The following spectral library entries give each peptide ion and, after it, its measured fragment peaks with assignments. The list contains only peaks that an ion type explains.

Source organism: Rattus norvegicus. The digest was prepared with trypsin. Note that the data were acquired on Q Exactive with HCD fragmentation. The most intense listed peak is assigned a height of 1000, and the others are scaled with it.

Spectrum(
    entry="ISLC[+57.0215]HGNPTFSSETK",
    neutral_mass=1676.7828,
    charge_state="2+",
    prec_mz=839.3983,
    mass_to_charge=[147.113, 183.113, 201.124, 230.151, 248.160, 296.197, 298.098, 359.192, 464.234, 469.163, 474.232, 551.264, 583.303, 611.296, 668.328, 682.796, 698.335, 782.362, 830.899, 878.428, 896.438, 980.455, 1010.467, 1067.501, 1099.530, 1127.527, 1204.561, 1364.579, 1430.621, 1514.640],
    abundance=[352, 121, 277, 162, 915, 305, 121, 130, 229, 92, 124, 389, 301, 279, 144, 133, 144, 543, 144, 116, 816, 99, 163, 1000, 101, 127, 560, 112, 230, 94],
    ion=["y1", "b2-H2O", "b2", "y2-H2O", "y2", "b3-H2O", "int(C[+57.0215]H)", "y3-H2O", "y4", "int(C[+57.0215]HGN)", "b4", "y5", "a5", "b5", "b6", "y12^2", "y6", "b7", "precursor-NH3^2", "y8-H2O", "y8", "b9", "y9", "y10", "a10", "b10", "y11", "y12", "b13", "b14-NH3"]
)
Reliability: confident

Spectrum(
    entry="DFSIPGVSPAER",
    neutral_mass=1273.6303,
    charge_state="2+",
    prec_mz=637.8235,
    mass_to_charge=[155.081, 173.129, 175.119, 201.124, 235.107, 263.103, 332.124, 350.136, 406.717, 445.206, 559.281, 560.276, 715.373, 812.425],
    abundance=[76, 458, 135, 139, 255, 183, 461, 175, 31, 51, 61, 48, 73, 1000],
    ion=["int(PG)", "int(SI-CO)", "y1", "int(SI)", "a2", "b2", "b3-H2O", "b3", "y8^2", "b4-H2O", "y5", "b5", "y7", "y8"]
)
Reliability: confident

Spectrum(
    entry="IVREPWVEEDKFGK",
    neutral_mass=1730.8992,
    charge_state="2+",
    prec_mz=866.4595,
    mass_to_charge=[147.113, 185.166, 204.135, 244.130, 351.202, 369.263, 479.297, 498.303, 594.327, 723.365, 755.888, 781.433, 857.447, 880.503, 1009.541, 1138.576, 1234.596, 1253.608, 1381.709, 1528.777],
    abundance=[257, 130, 598, 272, 1000, 218, 509, 248, 179, 145, 145, 261, 268, 399, 279, 276, 210, 880, 483, 138],
    ion=["y1", "a2", "y2", "int(DK)", "y3", "b3", "y4", "b4", "y5", "y6", "b12-H2O^2", "b6", "precursor-H2O^2", "b7", "b8", "b9", "y10", "b10", "b11", "b12"]
)
Reliability: confident

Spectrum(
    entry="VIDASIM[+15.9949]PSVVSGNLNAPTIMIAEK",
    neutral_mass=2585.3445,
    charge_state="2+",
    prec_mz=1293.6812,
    mass_to_charge=[328.187, 347.192, 348.156, 383.229, 387.187, 399.224, 460.276, 468.245, 486.256, 581.329, 591.316, 599.344, 682.377, 728.364, 746.375, 902.501, 920.997, 973.539, 1087.579, 1200.663, 1261.683, 1314.706, 1371.729, 1458.762, 1557.832, 1656.896, 1823.962, 1840.995, 1924.031, 1988.026],
    abundance=[134, 250, 112, 75, 94, 97, 190, 295, 219, 257, 357, 144, 110, 190, 284, 863, 116, 299, 297, 145, 122, 86, 232, 580, 437, 76, 99, 1000, 86, 157],
    ion=["b3", "y3", "int(SIM[+15.9949])", "int(PSVV)", "int(IDAS)", "b4", "y4", "b5-H2O", "b5", "b6-H2O", "y5", "b6", "b7-CH4SO", "b7-H2O", "b7", "y8", "y18^2", "y9", "y10", "y11", "precursor-CH4SO^2", "y12", "y13", "y14", "y15", "y16", "y18-NH3", "y18", "y19-CH4SO", "y19"]
)
Reliability: confident

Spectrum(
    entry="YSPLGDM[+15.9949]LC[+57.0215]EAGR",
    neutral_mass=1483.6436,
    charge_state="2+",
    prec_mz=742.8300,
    mass_to_charge=[175.119, 183.150, 185.093, 211.144, 223.108, 232.141, 251.103, 268.165, 303.178, 330.145, 383.193, 432.219, 592.248, 617.780, 661.302, 705.333, 788.366, 852.362, 903.399, 960.419, 967.397, 1024.416, 1137.508, 1234.556],
    abundance=[340, 889, 91, 352, 303, 136, 120, 95, 173, 146, 210, 138, 250, 746, 115, 163, 109, 205, 111, 591, 134, 1000, 204, 283],
    ion=["y1", "int(PL-CO)", "int(SP)", "int(PL)", "a2", "y2", "b2", "int(PLG)", "y3", "b3-H2O", "int(PLGD)", "y4", "y5", "y11^2", "y12^2", "y6", "y7-CH4SO", "y7", "y8-CH4SO", "y9-CH4SO", "y8", "y9", "y10", "y11"]
)
Reliability: confident